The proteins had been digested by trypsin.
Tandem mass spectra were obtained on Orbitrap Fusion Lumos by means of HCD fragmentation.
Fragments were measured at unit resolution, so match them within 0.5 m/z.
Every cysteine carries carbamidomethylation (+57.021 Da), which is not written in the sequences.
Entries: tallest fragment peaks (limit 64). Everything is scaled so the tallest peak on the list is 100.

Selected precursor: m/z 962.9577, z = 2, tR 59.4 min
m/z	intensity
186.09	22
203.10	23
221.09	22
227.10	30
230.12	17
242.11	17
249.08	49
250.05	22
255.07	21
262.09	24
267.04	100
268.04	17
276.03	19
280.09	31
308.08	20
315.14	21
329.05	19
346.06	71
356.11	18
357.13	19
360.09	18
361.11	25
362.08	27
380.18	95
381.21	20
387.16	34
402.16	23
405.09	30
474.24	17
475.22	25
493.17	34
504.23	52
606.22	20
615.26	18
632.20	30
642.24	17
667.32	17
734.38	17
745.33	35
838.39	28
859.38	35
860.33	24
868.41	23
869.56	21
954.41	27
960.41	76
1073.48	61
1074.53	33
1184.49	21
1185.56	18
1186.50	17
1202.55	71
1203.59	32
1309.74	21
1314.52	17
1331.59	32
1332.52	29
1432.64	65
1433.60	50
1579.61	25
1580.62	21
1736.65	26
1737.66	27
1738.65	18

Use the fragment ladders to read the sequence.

The precursor ion (m/z 962.9577, charge 2+) has a neutral mass of 1923.901 Da.

Starting from water plus a proton (19.018), the y series reads from the C-terminus:
y2 276.03: +257.01 = a gap that could be A + W, or C(+57.02) + P, or E + K/Q, or R + T
y3 405.09: +129.06 = E
y4 504.23: +99.14 = V
y5 632.20: +127.97 = K/Q
y6 745.33: +113.13 = L/I
y7 859.38: +114.05 = N
y8 960.41: +101.03 = T
y9 1073.48: +113.07 = L/I
y10 1202.55: +129.07 = E
y11 1331.59: +129.04 = E
y12 1432.64: +101.05 = T
y13 1579.61: +146.97 = F
From the last y ion to the whole peptide (MH+): 345.30 = an unresolved gap

Reading from the N-terminal end, the b series starts at a proton (1.007):
b2 186.09: +185.08 = a gap that could be A + N, or G + K/Q
b3 346.06: +159.97 = C(+57.02)
b4 493.17: +147.11 = F

Combined: (185.08 Da)CFTEELTNL(K/Q)VE(257.01 Da). These steps give only the mass of each gap. L stands for leucine or isoleucine, which have the same mass.

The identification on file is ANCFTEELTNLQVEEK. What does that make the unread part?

185.08 = AN (calculated 185.080)
257.01 = EK (calculated 257.138)
The peptide's calculated mass is 1923.888 Da.

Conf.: very likely, 90%
Matched peaks: b2 at 186.09 | y2 at 276.03 | b3-NH3 at 329.05 | b3 at 346.06 | y3-H2O at 387.16 | y3 at 405.09 | b4-H2O at 475.22 | b4 at 493.17 | y4 at 504.23 | y5-NH3 at 615.26 | y5 at 632.20 | y6 at 745.33 | y7 at 859.38 | y7+i at 860.33 | y8 at 960.41 | y9 at 1073.48 | y9+i at 1074.53 | y10-H2O at 1184.49 | y10 at 1202.55 | y10+i at 1203.59 | y11-NH3 at 1314.52 | y11 at 1331.59 | y11+i at 1332.52 | y12 at 1432.64 | y12+i at 1433.60 | y13 at 1579.61 | y13+i at 1580.62